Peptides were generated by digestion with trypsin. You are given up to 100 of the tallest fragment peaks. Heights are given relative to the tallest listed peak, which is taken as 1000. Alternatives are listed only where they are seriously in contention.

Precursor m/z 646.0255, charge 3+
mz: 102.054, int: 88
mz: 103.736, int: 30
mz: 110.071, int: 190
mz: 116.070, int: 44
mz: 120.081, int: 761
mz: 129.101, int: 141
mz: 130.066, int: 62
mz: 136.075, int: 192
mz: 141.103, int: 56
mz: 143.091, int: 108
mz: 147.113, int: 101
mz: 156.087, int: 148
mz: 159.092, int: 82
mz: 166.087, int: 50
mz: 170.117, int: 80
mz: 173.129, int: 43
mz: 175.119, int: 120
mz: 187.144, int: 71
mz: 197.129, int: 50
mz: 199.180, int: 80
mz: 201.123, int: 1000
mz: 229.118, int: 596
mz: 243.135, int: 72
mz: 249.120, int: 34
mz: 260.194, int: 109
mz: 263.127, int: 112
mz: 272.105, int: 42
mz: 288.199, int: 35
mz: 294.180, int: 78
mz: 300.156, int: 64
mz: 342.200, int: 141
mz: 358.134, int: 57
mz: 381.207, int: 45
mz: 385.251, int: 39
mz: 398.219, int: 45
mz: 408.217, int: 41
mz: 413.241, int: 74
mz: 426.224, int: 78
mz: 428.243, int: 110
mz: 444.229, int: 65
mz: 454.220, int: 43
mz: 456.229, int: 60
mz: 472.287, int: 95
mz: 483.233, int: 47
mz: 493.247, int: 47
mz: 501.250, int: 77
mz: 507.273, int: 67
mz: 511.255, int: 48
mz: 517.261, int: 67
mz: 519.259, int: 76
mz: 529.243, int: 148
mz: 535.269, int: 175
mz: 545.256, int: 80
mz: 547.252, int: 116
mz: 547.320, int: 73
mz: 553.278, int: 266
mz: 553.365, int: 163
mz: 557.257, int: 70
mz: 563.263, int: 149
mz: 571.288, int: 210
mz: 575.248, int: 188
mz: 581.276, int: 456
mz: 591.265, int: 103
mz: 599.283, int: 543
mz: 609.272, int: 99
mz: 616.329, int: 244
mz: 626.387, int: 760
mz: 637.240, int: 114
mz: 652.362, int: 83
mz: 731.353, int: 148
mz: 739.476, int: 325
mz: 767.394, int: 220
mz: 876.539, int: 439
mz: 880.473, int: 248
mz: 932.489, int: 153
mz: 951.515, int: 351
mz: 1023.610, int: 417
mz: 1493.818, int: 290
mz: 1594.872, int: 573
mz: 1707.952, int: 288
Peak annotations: y1 +R = 175.119; y2 +L = 288.199; y6 = 739.476; y7 +H = 876.539; y8 +F = 1023.610; y12 = 1493.818; y13 +T = 1594.872; y14 +L = 1707.952; b2 +DL = 229.118; b3 +L = 342.200; a2 = 201.123; NDQ internal = 358.134; LFH internal = 398.219; immonium H = 110.071; immonium F = 120.081
Possible sequences:
  DLLTNDQLFHLPQLLR (99%)
Error: -1.6 ppm
Measured neutral mass: 1935.055 Da
Looks chimeric with: IDIAIDSTGIFK, 2+, precursor 646.86. Ions: y1 = 147.113; y2 = 294.180; b4 = 413.241; y6 = 652.362; y7 = 767.394; y8 = 880.473; y9 = 951.515